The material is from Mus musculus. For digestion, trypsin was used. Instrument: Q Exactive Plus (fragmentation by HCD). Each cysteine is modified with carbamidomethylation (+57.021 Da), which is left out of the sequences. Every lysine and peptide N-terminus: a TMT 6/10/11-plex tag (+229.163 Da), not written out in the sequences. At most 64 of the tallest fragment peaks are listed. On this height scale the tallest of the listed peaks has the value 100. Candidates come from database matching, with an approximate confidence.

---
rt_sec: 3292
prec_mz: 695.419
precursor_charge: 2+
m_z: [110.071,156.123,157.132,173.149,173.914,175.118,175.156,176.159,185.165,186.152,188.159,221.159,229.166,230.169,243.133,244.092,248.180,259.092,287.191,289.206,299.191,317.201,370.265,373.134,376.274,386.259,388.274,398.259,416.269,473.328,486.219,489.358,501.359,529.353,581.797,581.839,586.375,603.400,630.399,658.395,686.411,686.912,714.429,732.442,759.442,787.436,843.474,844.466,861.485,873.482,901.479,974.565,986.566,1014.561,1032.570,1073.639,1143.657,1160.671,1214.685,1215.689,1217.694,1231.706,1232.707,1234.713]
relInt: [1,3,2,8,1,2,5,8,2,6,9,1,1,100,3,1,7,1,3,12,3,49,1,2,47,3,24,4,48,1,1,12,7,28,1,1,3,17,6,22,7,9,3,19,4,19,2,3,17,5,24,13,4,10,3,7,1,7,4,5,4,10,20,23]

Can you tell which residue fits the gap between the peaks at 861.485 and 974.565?
The observed gap, 113.080, agrees with the residue mass of leucine or isoleucine (L/I), 113.084.

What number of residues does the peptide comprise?
8 residues.

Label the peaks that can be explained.
230.169 -> cleaved tag | 243.133 -> IE internal | 244.092 -> EN internal | 259.092 -> EE internal | 289.206 -> a1 | 317.201 -> b1 | 373.134 -> EEN internal | 376.274 -> y1 | 388.274 -> a2 | 398.259 -> b2-H2O | 416.269 -> b2 | 486.219 -> IEEN internal | 489.358 -> y2 | 501.359 -> a3 | 529.353 -> b3 | 586.375 -> y3-NH3 | 603.400 -> y3 | 630.399 -> a4 | 658.395 -> b4 | 686.411 -> precursor-H2O²⁺ | 686.912 -> precursor-NH3²⁺ | 714.429 -> y4-H2O | 732.442 -> y4 | 759.442 -> a5 | 787.436 -> b5 | 843.474 -> y5-H2O | 844.466 -> y5-NH3 | 861.485 -> y5 | 873.482 -> a6 | 901.479 -> b6 | 974.565 -> y6 | 986.566 -> a7 | 1014.561 -> b7 | 1073.639 -> y7

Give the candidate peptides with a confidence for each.
SVIEENIK
Estimated probability: 99%
Other possibilities: none found

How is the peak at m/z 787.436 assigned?
It is b5 at m/z 787.436: the first 5 residues (SVIEE), charge 1+.